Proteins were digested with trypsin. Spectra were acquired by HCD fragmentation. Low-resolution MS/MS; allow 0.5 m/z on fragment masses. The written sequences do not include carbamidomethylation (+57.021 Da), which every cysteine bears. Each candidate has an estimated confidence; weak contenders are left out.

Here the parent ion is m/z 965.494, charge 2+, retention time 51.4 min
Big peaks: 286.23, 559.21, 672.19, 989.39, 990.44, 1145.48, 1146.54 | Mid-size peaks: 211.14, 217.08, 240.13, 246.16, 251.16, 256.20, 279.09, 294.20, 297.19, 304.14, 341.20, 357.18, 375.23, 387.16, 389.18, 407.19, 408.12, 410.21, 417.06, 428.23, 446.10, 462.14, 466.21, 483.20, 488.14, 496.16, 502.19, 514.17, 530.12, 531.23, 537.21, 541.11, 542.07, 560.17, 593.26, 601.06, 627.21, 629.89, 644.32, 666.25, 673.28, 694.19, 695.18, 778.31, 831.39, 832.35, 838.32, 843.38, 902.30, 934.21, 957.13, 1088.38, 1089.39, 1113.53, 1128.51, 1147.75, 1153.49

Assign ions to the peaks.
246.16: y2 +VK
375.23: y3 +E
462.14: y4 +S
593.26: y5 +M
694.19: y6 +T
831.39: y7 +H
902.30: y8 +A
989.39: y9 +S
1088.38: y10 +V
1145.48: y11 +G
629.89: y12 2+ +L
256.20: b3 +AAI
428.23: b5 +GD
559.21: b6 +M
672.19: b7 +I
357.18: y3-H2O
1128.51: y11-NH3
410.21: b5-H2O
541.11: b6-H2O
531.23: a6
644.32: a7
560.17: b6 M+1
673.28: b7 M+1
695.18: y6 M+1

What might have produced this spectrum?
1. AAIGDMILGVSAHTMSEVK (prob. 0.99)

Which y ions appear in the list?
y2, y3, y4, y5, y6, y7, y8, y9, y10, y11 and y12.

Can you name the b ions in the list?
b3, b5, b6 and b7.

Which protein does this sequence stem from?
Thiamine-phosphate synthase (thiE, P39594), residues 107 to 125.

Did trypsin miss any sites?
There are none.